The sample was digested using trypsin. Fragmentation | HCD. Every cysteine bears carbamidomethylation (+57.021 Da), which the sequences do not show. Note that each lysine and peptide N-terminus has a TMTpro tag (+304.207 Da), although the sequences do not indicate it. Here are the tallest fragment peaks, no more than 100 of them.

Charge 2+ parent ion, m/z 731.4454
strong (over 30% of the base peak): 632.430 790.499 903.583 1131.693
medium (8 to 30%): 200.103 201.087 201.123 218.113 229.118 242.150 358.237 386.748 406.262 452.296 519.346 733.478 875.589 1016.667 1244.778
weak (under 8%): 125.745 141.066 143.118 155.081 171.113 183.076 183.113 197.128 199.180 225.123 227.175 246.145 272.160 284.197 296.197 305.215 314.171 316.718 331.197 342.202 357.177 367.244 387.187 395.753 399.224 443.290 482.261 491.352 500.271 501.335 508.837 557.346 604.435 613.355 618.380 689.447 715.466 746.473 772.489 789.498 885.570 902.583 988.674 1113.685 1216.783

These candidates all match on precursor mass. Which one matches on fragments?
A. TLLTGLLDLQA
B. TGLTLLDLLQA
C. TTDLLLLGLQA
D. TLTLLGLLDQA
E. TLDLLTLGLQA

A
Matched b and y ions: 11 for A, 7 for B, 5 for C, 7 for D and 6 for E.

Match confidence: secure
Peak identities: internal-GL-CO = 143.118, internal-GL = 171.113, internal-LL-CO = 199.180, y2-H2O = 200.103, y2-NH3 = 201.087, internal-LD-CO = 201.123, y2 = 218.113, internal-LL = 227.175, internal-LD = 229.118, internal-LQ = 242.150, internal-LTG = 272.160, internal-GLL = 284.197, cleaved tag = 305.215, y3-NH3 = 314.171, y3 = 331.197, internal-LLD = 342.202, internal-DLQ = 357.177, internal-GLLD = 399.224, b1 = 406.262, a2 = 491.352, b2-H2O = 501.335, b2 = 519.346, a3 = 604.435, b3 = 632.430, b4-H2O = 715.466, b4 = 733.478, b5-H2O = 772.489, b5 = 790.499, a6 = 875.589, b6-H2O = 885.570, b6 = 903.583, a7 = 988.674, b7 = 1016.667, b8-H2O = 1113.685, b8 = 1131.693, a9 = 1216.783, b9 = 1244.778